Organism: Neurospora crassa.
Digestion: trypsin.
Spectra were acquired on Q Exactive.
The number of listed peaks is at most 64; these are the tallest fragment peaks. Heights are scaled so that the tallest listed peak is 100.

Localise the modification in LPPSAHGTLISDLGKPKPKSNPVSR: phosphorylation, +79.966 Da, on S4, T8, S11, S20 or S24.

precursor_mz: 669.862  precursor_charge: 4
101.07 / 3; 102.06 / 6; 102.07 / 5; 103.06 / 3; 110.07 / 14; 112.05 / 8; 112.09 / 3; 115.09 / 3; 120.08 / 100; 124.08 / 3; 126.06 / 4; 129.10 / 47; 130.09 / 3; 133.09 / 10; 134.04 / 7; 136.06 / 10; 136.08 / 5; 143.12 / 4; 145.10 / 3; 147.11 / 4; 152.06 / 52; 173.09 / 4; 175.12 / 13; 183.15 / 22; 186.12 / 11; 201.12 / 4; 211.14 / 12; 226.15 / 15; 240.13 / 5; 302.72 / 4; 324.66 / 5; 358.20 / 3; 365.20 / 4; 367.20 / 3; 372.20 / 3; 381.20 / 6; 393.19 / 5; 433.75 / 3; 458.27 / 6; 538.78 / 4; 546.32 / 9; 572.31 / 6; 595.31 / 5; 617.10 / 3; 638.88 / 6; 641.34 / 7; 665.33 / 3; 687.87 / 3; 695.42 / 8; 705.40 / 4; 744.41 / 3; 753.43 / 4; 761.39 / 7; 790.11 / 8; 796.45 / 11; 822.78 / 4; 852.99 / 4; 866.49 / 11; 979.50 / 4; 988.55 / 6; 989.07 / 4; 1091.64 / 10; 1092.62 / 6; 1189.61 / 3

The modification is assigned to S20: LPPSAHGTLISDLGKPKPKS[Phospho]NPVSR. Putting the modification on S20 matches y4 at 458.27 and y5 at 572.31; putting it on S24 does not. The signal assigned to b12^2+ at 595.31, b15^2+ at 744.41 and b12 at 1189.61 is compatible with S20 and not with S11. b8^2+ at 381.20, b12^2+ at 595.31 and b12 at 1189.61 can be matched with the modification on S20, but not with it on T8.

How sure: 98%
Labelled peaks: imm H = 110.07 | imm R-17 = 112.09 | y1 = 175.12 | a2 = 183.15 | b2 = 211.14 | b8-18^2+ = 372.20 | b8^2+ = 381.20 | int PSAH = 393.19 | y8-98^2+ = 433.75 | y4 = 458.27 | y10-98^2+ = 546.32 | y5 = 572.31 | b12^2+ = 595.31 | y12-98^2+ = 638.88 | y6-98 = 641.34 | y12^2+ = 687.87 | y13-98^2+ = 695.42 | b15^2+ = 744.41 | b8 = 761.39 | y15-98^2+ = 796.45 | y23^3+ = 822.78 | y16-98^2+ = 852.99 | y8-98 = 866.49 | y19-98^2+ = 988.55 | y10-98 = 1091.64 | y21-98^2+ = 1092.62 | b12 = 1189.61